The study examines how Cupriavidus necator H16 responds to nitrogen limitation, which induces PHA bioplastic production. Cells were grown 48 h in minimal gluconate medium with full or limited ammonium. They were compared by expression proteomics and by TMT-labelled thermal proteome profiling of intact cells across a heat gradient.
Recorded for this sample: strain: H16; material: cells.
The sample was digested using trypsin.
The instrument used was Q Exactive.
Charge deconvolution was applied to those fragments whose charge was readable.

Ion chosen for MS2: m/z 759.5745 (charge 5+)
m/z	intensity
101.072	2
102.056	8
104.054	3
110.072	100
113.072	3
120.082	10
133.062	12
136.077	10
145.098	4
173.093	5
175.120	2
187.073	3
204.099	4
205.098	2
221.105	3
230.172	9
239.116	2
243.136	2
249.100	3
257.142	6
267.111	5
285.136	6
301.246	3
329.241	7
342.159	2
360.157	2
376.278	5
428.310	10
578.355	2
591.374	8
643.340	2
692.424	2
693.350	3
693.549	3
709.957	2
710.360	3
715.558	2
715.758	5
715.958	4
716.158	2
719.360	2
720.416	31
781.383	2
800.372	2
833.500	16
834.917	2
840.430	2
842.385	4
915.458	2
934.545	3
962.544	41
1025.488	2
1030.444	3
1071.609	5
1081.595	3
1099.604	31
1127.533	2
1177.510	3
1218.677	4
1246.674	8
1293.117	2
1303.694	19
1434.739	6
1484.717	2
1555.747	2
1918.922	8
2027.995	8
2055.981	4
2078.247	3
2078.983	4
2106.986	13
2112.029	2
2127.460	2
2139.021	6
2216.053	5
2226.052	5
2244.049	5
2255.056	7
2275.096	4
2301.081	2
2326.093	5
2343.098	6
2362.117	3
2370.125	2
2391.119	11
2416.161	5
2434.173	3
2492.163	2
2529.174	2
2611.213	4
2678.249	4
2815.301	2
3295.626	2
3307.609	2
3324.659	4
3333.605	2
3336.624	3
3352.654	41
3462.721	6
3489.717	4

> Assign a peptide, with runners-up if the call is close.
[+229.1629]-VVYELEHFGMPFDRNPDGTIYQRPFGGHTAN (confident, 99%)

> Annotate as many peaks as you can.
{"133.062": "y1+", "204.099": "y2+", "800.372": "y8+", "1025.488": "y27+++", "329.241": "b1+", "428.310": "b2+", "591.374": "b3+", "720.416": "b4+", "833.500": "b5+", "962.544": "b6+", "1099.604": "b7+", "1246.674": "b8+", "1303.694": "b9+", "1434.739": "b10+", "2434.173": "b19+", "3295.626": "b26+", "3352.654": "b27+", "3489.717": "b28+", "187.073": "y2-NH3+", "2343.098": "y21-NH3+", "2678.249": "y24-NH3+", "2815.301": "y25-NH3+", "1081.595": "b7-H2O+", "643.340": "b9-H2O++", "2416.161": "b19-H2O+", "301.246": "a1+", "692.424": "a4+", "934.545": "a6+", "1071.609": "a7+", "1218.677": "a8+", "3324.659": "a27+", "145.098": "TA-CO internal", "173.093": "TA internal", "205.098": "FG internal", "221.105": "HT-H2O internal", "239.116": "HT internal", "243.136": "EL internal", "249.100": "EH-H2O internal", "257.142": "HF-CO internal", "267.111": "EH internal", "285.136": "HF internal", "342.159": "HFG internal", "360.157": "PFD internal", "101.072": "imm Q", "102.056": "imm E", "104.054": "imm M", "110.072": "imm H", "120.082": "imm F", "136.077": "imm Y", "230.172": "whole tag"}

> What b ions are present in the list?
b1, b2, b3, b4, b5, b6, b7, b8, b9, b10, b19, b26, b27 and b28.

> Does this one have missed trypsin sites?
1 missed: after R14.

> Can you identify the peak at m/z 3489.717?
m/z 3489.717 = b28+; the first 28 residues (VVYELEHFGMPFDRNPDGTIYQRPFGGH), charge 1+.

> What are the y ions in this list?
y1, y2, y8 and y27.